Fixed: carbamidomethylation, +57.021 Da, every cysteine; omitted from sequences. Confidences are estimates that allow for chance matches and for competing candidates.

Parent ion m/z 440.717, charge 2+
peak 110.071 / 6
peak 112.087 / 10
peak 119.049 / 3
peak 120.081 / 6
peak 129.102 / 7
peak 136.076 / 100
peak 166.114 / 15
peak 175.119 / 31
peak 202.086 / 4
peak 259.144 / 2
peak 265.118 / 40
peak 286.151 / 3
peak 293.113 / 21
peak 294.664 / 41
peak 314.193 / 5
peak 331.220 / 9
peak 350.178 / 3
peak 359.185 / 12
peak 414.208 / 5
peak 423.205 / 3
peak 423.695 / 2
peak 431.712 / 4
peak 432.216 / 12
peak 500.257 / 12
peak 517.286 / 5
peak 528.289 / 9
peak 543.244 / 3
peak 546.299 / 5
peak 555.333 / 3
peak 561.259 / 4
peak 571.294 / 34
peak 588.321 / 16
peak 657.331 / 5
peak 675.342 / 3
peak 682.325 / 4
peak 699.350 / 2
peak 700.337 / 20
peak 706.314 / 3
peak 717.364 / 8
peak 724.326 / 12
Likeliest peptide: YEGAERR (more likely than not); alternatively YEAGERR (less likely)
Measured neutral mass: 879.419 Da
Interpreted peaks (first sequence):
peak 110.071 / 6 unknown
peak 112.087 / 10 immonium R-NH3
peak 119.049 / 3 unknown
peak 120.081 / 6 unknown
peak 129.102 / 7 unknown
peak 136.076 / 100 immonium Y
peak 166.114 / 15 unknown
peak 175.119 / 31 y1
peak 202.086 / 4 unknown
peak 259.144 / 2 unknown
peak 265.118 / 40 a2
peak 286.151 / 3 y5-NH3 2+
peak 293.113 / 21 b2
peak 294.664 / 41 y5 2+
peak 314.193 / 5 y2-NH3
peak 331.220 / 9 y2
peak 350.178 / 3 y6-H2O 2+
peak 359.185 / 12 y6 2+
peak 414.208 / 5 internal-GAER
peak 423.205 / 3 unknown
peak 423.695 / 2 unknown
peak 431.712 / 4 p-H2O 2+
peak 432.216 / 12 unknown
peak 500.257 / 12 unknown
peak 517.286 / 5 unknown
peak 528.289 / 9 unknown
peak 543.244 / 3 unknown
peak 546.299 / 5 unknown
peak 555.333 / 3 unknown
peak 561.259 / 4 unknown
peak 571.294 / 34 y5-NH3
peak 588.321 / 16 y5
peak 657.331 / 5 unknown
peak 675.342 / 3 unknown
peak 682.325 / 4 unknown
peak 699.350 / 2 y6-H2O
peak 700.337 / 20 y6-NH3
peak 706.314 / 3 b6
peak 717.364 / 8 y6
peak 724.326 / 12 unknown

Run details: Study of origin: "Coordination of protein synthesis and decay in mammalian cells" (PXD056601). Source organism: Mus musculus. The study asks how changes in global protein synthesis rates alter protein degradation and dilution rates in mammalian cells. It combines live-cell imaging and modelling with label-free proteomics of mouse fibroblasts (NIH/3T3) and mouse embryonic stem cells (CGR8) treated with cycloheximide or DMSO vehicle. Protein cleavage by trypsin. Run on Orbitrap Exploris 480, fragmented with HCD.